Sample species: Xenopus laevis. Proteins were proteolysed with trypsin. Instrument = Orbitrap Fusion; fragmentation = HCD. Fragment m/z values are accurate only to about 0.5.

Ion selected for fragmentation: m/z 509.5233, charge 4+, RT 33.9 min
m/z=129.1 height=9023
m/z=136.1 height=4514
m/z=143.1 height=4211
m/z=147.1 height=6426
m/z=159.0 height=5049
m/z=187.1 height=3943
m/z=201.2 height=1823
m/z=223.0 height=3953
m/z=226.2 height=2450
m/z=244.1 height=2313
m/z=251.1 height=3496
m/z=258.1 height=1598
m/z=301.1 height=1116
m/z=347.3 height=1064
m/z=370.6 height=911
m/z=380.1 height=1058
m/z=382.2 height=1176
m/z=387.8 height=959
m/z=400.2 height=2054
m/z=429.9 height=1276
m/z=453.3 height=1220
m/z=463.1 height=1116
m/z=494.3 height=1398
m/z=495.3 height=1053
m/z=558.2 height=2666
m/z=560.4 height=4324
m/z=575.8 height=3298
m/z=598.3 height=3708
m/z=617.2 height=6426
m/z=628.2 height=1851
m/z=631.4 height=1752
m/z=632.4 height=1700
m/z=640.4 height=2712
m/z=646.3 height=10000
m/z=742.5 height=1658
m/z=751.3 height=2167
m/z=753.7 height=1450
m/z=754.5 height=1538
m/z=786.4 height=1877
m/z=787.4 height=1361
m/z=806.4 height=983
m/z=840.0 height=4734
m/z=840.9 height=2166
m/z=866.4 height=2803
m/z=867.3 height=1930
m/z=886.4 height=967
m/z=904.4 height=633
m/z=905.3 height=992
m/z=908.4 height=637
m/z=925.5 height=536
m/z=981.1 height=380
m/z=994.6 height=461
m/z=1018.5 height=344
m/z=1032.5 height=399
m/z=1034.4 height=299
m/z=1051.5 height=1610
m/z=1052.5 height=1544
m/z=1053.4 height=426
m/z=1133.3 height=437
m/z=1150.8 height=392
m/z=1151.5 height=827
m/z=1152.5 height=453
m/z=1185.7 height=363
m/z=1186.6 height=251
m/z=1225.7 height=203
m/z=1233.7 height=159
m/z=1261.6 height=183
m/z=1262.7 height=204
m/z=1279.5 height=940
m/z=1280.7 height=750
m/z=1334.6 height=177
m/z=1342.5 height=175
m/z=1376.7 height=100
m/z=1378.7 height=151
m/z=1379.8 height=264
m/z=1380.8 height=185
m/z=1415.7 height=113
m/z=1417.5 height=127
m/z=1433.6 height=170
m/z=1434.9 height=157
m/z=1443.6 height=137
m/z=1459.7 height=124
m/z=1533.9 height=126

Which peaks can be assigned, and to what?
mz,ion
129.1,y1-H2O
147.1,y1
159.0,a2
187.1,b2
226.2,b3-H2O
244.1,b3
347.3,y3
494.3,y4
560.4,y15+++
575.8,y10++
598.3,y16+++
617.2,y17+++
631.4,y11-H2O++
640.4,y11++ or b7-NH3
646.3,y18+++
751.3,y6
840.0,y15++
866.4,y7
867.3,y7 isotope
886.4,b17-H2O++
925.5,y17++
994.6,y8
1034.4,y9-NH3
1051.5,y9
1150.8,y10
1279.5,y11
1280.7,y11 isotope
1378.7,y12

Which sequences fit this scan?
VSGLGDKVEVGKDQEFTVK [0.99]